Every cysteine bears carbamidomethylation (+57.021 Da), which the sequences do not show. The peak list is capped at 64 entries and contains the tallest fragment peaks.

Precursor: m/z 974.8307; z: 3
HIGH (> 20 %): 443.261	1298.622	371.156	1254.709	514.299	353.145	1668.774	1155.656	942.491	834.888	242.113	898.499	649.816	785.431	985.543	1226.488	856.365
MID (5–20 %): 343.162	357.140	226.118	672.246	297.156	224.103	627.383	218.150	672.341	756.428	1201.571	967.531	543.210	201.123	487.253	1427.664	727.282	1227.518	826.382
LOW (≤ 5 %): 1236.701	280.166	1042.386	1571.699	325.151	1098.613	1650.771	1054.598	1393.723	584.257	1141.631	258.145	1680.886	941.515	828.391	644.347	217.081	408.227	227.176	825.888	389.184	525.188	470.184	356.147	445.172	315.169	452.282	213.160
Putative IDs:
- KWEEVLLSLGVPGSEPGSDGEEIAPQAK (0.99)
Elemental formula: C129H204N32O45
Precursor error: +1.5 ppm
Bonds covered: 14 of 27
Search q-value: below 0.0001
From protein: Granule-bound starch synthase 1, chloroplastic/amyloplastic (LOC100817424, I1MKC8)
Order taken from the database: K1-V5, G10-V11, P12-S14, G17-D19, G20-E21, P25-Q26, A27-K28
Fragment assignments: y2 +AK = 218.150, y4 +PQ = 443.261, y5 +A = 514.299, y6 +I = 627.383, y7 +E = 756.428, y9 +GE = 942.491, y12 +GSD = 1201.571, y13 +P = 1298.622, y13++ = 649.816, y14 +E = 1427.664, y17 +PGS = 1668.774, y17++ = 834.888, b5 = 672.341, b7 +LL = 898.499, b8 +S = 985.543, b9 +L = 1098.613, b11 +GV = 1254.709, y2-NH3 = 201.123, y17-H2O = 1650.771, y17-H2O++ = 825.888, y17-NH3++ = 826.382, b8-H2O = 967.531, b11-H2O = 1236.701, internal VL = 213.160, internal SE = 217.081, internal PGS-H2O = 224.103, internal PQ = 226.118, internal LL = 227.176, internal PGS = 242.113, internal SLG = 258.145, internal APQ = 297.156, internal PGSD = 357.140, internal PGSE = 371.156, internal WEE = 445.172

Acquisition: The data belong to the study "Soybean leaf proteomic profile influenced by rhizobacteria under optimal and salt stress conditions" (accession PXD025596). Sample: Glycine max. Soybean seeds were inoculated with the rhizobacteria Rhizobium sp. SL42, Hydrogenophaga sp. SL48, or both, with or without Bradyrhizobium japonicum, and grown under optimal or 150 mM NaCl conditions. Leaf proteomes were compared between inoculated and control plants to study growth promotion and salt stress responses. Sample details: material: leaf; setting: growth chamber, vermiculite; time: 28 days after planting. Protease used: trypsin. Data acquired on Q Exactive HF.